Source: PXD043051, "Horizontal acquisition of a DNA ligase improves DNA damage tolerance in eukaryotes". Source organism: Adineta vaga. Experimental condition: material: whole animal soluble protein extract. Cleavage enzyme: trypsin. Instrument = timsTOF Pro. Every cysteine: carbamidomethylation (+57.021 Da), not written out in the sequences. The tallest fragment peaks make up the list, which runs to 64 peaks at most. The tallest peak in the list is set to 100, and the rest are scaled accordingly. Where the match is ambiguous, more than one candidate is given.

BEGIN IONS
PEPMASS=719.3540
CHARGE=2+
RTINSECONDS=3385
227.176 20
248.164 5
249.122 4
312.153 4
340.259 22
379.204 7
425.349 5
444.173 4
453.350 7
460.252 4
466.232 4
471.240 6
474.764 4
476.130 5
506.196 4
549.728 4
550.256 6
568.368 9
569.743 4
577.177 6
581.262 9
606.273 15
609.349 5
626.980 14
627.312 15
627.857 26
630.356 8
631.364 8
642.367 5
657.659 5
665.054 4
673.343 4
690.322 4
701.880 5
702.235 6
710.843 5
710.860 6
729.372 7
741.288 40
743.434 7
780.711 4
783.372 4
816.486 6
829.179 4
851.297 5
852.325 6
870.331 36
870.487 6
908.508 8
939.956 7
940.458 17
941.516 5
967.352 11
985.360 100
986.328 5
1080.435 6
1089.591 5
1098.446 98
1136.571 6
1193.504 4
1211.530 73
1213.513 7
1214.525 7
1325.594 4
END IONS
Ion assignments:
248.16  y2 +TK
379.20  y3 +M
466.23  y4 +S
581.26  y5 +D
741.29  y6 +C
870.33  y7 +E
985.36  y8 +D
1098.45  y9 +L
549.73  y9++
1211.53  y10 +I
606.27  y10++
227.18  b2 +LI
340.26  b3 +I
453.35  b4 +L
568.37  b5 +D
852.33  y7-H2O
967.35  y8-H2O
1080.44  y9-H2O
1193.50  y10-H2O
425.35  a4
710.84  p-NH3++
Peptide matches:
1. LIILDECDSMTK | confident
Modifications: only the fixed ones
Chemical formula: C60H104N14O22S2
Precursor error: +3.0 ppm
Intensity explained: 64%
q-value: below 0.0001
Stretches of unproven order: T11-K12